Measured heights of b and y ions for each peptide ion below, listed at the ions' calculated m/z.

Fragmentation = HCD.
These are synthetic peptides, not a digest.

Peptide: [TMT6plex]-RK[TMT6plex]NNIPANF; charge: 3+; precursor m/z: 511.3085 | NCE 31
-----
mz: 166.086; h: 280; assignment: y1
mz: 280.129; h: 90; assignment: y2
mz: 351.166; h: 20; assignment: y3
mz: 448.219; h: 90; assignment: y4
mz: 486.311; h: 230; assignment: b4++
mz: 542.853; h: 380; assignment: b5++
mz: 591.380; h: 220; assignment: b6++
mz: 626.898; h: 729; assignment: b7++
mz: 683.920; h: 999; assignment: b8++
mz: 1084.699; h: 20; assignment: b5
-----

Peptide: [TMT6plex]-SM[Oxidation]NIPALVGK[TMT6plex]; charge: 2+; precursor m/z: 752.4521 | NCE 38
-----
mz: 317.202; h: 210; assignment: b1
mz: 376.276; h: 190; assignment: y1
mz: 407.273; h: 10; assignment: y6++
mz: 433.297; h: 579; assignment: y2
mz: 464.238; h: 60; assignment: b2
mz: 532.366; h: 280; assignment: y3
mz: 578.281; h: 260; assignment: b3
mz: 645.450; h: 140; assignment: y4
mz: 691.365; h: 180; assignment: b4
mz: 716.487; h: 80; assignment: y5
mz: 813.540; h: 999; assignment: y6
mz: 859.455; h: 30; assignment: b6
mz: 926.624; h: 50; assignment: y7
mz: 972.539; h: 30; assignment: b7
mz: 1040.667; h: 40; assignment: y8
mz: 1071.607; h: 20; assignment: b8
-----

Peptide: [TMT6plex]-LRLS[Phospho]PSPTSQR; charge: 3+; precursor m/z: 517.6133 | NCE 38
-----
mz: 175.119; h: 480; assignment: y1
mz: 250.181; h: 759; assignment: b2++
mz: 294.659; h: 220; assignment: y5++
mz: 303.178; h: 40; assignment: y2
mz: 306.723; h: 130; assignment: b3++
mz: 343.254; h: 80; assignment: b1
mz: 386.701; h: 20; assignment: y7++
mz: 390.223; h: 190; assignment: b4++
mz: 482.265; h: 40; assignment: b6++
mz: 499.355; h: 40; assignment: b2
mz: 581.315; h: 20; assignment: b8++
mz: 588.310; h: 929; assignment: y5
mz: 675.342; h: 160; assignment: y6
mz: 772.395; h: 999; assignment: y7
-----

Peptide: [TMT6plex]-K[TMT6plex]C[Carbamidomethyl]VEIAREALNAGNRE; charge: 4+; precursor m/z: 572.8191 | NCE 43
-----
mz: 148.060; h: 140; assignment: y1
mz: 294.218; h: 210; assignment: b1++
mz: 304.162; h: 50; assignment: y2
mz: 374.233; h: 210; assignment: b2++
mz: 418.204; h: 50; assignment: y3
mz: 423.767; h: 190; assignment: b3++
mz: 439.269; h: 150; assignment: b7+++
mz: 475.226; h: 260; assignment: y4
mz: 482.283; h: 110; assignment: b8+++
mz: 488.289; h: 999; assignment: b4++
mz: 505.962; h: 100; assignment: b9+++
mz: 543.657; h: 90; assignment: b10+++
mz: 544.831; h: 470; assignment: b5++
mz: 546.263; h: 270; assignment: y5
mz: 580.349; h: 350; assignment: b6++
mz: 581.671; h: 390; assignment: b11+++
mz: 587.428; h: 50; assignment: b1
mz: 605.350; h: 50; assignment: b12+++
mz: 624.357; h: 140; assignment: b13+++
mz: 657.350; h: 290; assignment: y12++
mz: 660.306; h: 440; assignment: y6
mz: 662.372; h: 210; assignment: b14+++
mz: 714.405; h: 450; assignment: b15+++
mz: 721.871; h: 80; assignment: y13++
mz: 722.921; h: 80; assignment: b8++
mz: 771.405; h: 70; assignment: y14++
mz: 773.390; h: 210; assignment: y7
mz: 844.427; h: 250; assignment: y8
mz: 851.420; h: 90; assignment: y15++
mz: 872.003; h: 80; assignment: b11++
mz: 973.470; h: 130; assignment: y9
-----

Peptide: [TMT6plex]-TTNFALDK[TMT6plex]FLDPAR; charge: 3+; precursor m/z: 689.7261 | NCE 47
-----
mz: 175.119; h: 559; assignment: y1
mz: 246.156; h: 30; assignment: y2
mz: 331.218; h: 80; assignment: b1
mz: 343.209; h: 999; assignment: y3
mz: 432.266; h: 40; assignment: b2
mz: 546.308; h: 110; assignment: b3
mz: 675.395; h: 20; assignment: b8++
mz: 693.377; h: 60; assignment: b4
mz: 764.414; h: 50; assignment: b5
mz: 877.498; h: 10; assignment: b6
mz: 992.525; h: 30; assignment: b7
-----

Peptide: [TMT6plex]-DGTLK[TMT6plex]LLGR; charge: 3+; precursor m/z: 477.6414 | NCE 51
-----
mz: 175.119; h: 999; assignment: y1
mz: 232.140; h: 330; assignment: y2
mz: 345.197; h: 290; assignment: b1
mz: 345.224; h: 110; assignment: y3
mz: 402.219; h: 270; assignment: b2
mz: 458.309; h: 200; assignment: y4
mz: 487.308; h: 340; assignment: b5++
mz: 503.266; h: 979; assignment: b3
mz: 543.850; h: 50; assignment: b6++
mz: 616.350; h: 350; assignment: b4
-----